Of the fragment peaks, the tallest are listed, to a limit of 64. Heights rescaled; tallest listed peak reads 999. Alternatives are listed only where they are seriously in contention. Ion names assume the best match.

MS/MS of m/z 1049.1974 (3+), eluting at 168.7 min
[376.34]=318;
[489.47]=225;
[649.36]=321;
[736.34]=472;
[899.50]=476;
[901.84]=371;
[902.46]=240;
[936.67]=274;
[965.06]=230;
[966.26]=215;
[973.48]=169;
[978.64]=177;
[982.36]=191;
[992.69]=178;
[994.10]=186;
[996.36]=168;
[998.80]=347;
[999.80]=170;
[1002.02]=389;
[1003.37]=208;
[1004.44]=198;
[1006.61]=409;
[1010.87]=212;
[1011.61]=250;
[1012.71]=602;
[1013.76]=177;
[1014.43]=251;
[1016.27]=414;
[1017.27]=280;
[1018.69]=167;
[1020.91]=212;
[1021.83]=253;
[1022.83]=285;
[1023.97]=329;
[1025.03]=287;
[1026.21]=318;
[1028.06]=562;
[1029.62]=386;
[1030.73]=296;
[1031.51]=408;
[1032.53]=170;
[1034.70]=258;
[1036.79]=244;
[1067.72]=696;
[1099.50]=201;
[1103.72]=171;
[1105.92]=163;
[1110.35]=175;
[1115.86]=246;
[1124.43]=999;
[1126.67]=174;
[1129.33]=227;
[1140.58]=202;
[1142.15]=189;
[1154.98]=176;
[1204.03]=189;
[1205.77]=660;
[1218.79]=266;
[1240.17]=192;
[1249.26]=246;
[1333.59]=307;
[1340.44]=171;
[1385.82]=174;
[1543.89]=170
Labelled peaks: y1 +K(+229.16) (376.34), y2 +L (489.47), y3 +C(+57.02) (649.36), y4 +S (736.34), y5 +Y (899.50), y6 +I (1012.71), b8 (1218.79), b9 +D (1333.59), b11 +PI (1543.89), b13++ +QM (901.84), b15++ +SM (1010.87), b16++ +I (1067.72), b17++ +I (1124.43), b18++ +Y (1205.77), b19++ +S (1249.26), b21++ +C(+57.02)L (1385.82), b14-H2O++ (936.67), b15-H2O++ (1002.02), b19-H2O++ (1240.17), y6 iso1 (1013.76)
Candidate: (+229.16)-NLQDNFQEDPIQMSMIIYSC(+57.02)LK(+229.16) (90%)
Modifications: a TMT 6/10/11-plex tag on the N-terminus, carbamidomethylation on C20 and a TMT 6/10/11-plex tag on K22
Calculated mass: 3144.5700 Da
Error: +0.1 ppm
Explained intensity: 41%
Backbone bonds with an ion: 11 of 21
Protein match: Signal transducer and activator of transcription 1-alpha/beta (STAT1, P42224)
Protein positions: 89-110
Protein's organism: Homo sapiens
Observed mass: 3144.570 Da

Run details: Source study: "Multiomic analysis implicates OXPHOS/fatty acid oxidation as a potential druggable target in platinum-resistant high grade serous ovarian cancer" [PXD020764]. Sample source (organism): Homo sapiens. Cell lysates digested, acetyl-lysine peptides enriched with an antibody, TMT-10plex labelled with a pooled bridge channel, analysed by LC-MS/MS on an Orbitrap Fusion. Proteins were cut into peptides with trypsin. The instrument was Orbitrap Fusion, and the fragmentation method was CID. MS2 resolution: low (0.5 m/z tolerance).